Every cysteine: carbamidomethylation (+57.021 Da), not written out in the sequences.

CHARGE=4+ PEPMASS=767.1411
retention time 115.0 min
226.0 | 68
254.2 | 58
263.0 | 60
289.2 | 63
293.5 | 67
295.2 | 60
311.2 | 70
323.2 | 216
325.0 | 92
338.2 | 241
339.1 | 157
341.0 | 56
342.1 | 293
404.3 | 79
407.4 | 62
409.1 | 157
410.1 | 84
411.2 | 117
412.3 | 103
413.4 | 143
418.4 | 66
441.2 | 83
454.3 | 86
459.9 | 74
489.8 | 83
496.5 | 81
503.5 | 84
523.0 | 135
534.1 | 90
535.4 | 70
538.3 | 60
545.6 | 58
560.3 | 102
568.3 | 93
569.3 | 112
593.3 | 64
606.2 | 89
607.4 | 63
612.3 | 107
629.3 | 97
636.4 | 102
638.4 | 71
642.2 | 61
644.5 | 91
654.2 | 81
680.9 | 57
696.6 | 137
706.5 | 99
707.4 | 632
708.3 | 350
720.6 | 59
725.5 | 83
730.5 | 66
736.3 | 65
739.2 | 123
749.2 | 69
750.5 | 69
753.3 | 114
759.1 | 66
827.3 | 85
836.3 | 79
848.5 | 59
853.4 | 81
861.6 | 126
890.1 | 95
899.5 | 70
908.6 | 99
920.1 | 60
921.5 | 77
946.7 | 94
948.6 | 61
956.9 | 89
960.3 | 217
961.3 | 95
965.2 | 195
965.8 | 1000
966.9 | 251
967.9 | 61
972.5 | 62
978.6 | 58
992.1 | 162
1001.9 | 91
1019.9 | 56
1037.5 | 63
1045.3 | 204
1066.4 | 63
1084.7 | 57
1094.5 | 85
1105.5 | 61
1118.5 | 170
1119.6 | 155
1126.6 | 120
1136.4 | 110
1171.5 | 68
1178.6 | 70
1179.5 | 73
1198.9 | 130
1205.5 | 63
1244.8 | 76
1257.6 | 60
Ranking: {"EVLNRIPGVSAPENNGTGSHDLAMNFGIR": 0.90}
Elemental formula: C130H209N41O43S; Intensity explained: 27%; Bond coverage: 9 of 28; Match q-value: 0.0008; Organism: Escherichia coli; Neutral mass: 3064.535 Da; Order not shown by the fragments: E1-L3, N4-R5, P7-G8, S10-A11, P12-N14, N15-D21, L22-M24, N25-R29
Matched peaks:
965.8 → y18++
707.4 → b6-H2O
708.3 → b6-H2O isotope
342.1 → b3
739.2 → b14++
612.3 → b5
946.7 → y27+++ or b19++
606.2 → y5
1094.5 → y21++
489.8 → b9++
725.5 → b6
921.5 → y8
978.6 → b9

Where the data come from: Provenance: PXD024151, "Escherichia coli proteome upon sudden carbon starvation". Source species: Escherichia coli. Conditions of this sample: material: cells. The enzyme used for digestion was trypsin. Tandem mass spectra were obtained on LTQ Orbitrap Elite by means of CID fragmentation. Expect fragment mass errors of up to 0.5 m/z.